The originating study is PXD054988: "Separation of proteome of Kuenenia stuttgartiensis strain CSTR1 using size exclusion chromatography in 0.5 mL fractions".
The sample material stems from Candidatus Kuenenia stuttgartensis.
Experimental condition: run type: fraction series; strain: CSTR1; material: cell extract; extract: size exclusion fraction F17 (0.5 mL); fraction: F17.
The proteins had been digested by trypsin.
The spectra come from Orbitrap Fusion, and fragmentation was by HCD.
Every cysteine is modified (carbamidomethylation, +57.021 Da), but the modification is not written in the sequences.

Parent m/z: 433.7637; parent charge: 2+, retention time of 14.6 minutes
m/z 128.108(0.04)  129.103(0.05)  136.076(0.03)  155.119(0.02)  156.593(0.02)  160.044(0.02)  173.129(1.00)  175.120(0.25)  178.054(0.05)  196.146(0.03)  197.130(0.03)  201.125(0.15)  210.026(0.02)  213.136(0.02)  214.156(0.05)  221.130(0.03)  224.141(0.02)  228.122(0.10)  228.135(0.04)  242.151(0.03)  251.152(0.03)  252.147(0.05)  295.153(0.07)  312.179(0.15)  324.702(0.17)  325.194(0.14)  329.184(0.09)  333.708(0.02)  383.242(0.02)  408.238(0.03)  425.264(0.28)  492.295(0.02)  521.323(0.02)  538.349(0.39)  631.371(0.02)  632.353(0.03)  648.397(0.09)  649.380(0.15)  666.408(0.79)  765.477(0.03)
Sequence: TVQIIHR, probability 99%
Modified residues: none | Calculated monoisotopic mass: 865.5134 Da | Cleavages seen: 6 of 6 | Precursor neutral mass: 865.513 Da
Explained peaks: {"a2": 173.129, "y1": 175.120, "b2": 201.125, "internal QI-28": 214.156, "internal VQ": 228.135, "internal QI": 242.151, "internal IH": 251.152, "y2-17": 295.153, "y2": 312.179, "y5-17^2": 325.194, "b3": 329.184, "y5^2": 333.708, "y6^2": 383.242, "y3-17": 408.238, "y3": 425.264, "internal QIIH": 492.295, "y4-17": 521.323, "y4": 538.349, "y5-17": 649.380, "y5": 666.408, "y6": 765.477}